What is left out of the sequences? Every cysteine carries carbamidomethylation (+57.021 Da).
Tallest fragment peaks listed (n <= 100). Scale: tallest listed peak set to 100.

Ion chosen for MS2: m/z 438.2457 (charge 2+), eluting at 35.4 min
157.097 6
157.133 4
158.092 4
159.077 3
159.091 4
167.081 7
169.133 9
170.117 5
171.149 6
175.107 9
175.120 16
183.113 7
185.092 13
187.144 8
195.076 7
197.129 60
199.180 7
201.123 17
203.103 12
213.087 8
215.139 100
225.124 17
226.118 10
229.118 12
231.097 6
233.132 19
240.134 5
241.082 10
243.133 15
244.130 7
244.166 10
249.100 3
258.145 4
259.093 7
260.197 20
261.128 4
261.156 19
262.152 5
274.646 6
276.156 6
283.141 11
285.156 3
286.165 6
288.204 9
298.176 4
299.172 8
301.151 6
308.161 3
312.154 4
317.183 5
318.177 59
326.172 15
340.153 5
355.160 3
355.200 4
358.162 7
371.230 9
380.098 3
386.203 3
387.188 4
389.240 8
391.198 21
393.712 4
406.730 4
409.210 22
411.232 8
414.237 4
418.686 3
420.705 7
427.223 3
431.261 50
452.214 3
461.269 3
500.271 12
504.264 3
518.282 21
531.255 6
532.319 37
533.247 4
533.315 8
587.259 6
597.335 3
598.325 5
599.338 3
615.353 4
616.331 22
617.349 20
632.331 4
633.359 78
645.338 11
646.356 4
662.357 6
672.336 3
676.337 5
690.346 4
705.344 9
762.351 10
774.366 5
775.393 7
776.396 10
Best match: EITTLGNK (near certain, 98%)
PTMs: none
Calculated monoisotopic mass: 874.4760 Da
Share of listed intensity explained: 44%
Cleavages seen: 5 of 7
Residues whose order the peaks leave open: E1-I2, N7-K8
Fragment annotation:
m/z 261.156: y2 +NK
m/z 318.177: y3 +G
m/z 431.261: y4 +L
m/z 532.319: y5 +T
m/z 633.359: y6 +T
m/z 317.183: y6++
m/z 243.133: b2 +EI
m/z 244.130: y2-NH3
m/z 301.151: y3-NH3
m/z 414.237: y4-NH3
m/z 258.145: y5-NH3++
m/z 615.353: y6-H2O
m/z 616.331: y6-NH3
m/z 225.124: b2-H2O
m/z 326.172: b3-H2O
m/z 427.223: b4-H2O
m/z 597.335: b6-H2O
m/z 215.139: a2
m/z 175.107: int TT-CO
m/z 185.092: int TT-H2O
m/z 203.103: int TT
m/z 285.156: int LGN
m/z 386.203: int TLGN

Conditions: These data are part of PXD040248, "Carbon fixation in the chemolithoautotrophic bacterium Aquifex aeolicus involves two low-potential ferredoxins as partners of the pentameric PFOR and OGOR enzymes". The sample was sourced from Aquifex aeolicus. Recorded for this sample: strain: VF5; material: cells; medium: SME mineral medium with thiosulfate under H2/CO2; time: late exponential phase; extract: total protein extract (5% SDS), S-Trap digestion. Digestion protease: trypsin. Acquisition details: instrument Q Exactive, fragmentation HCD.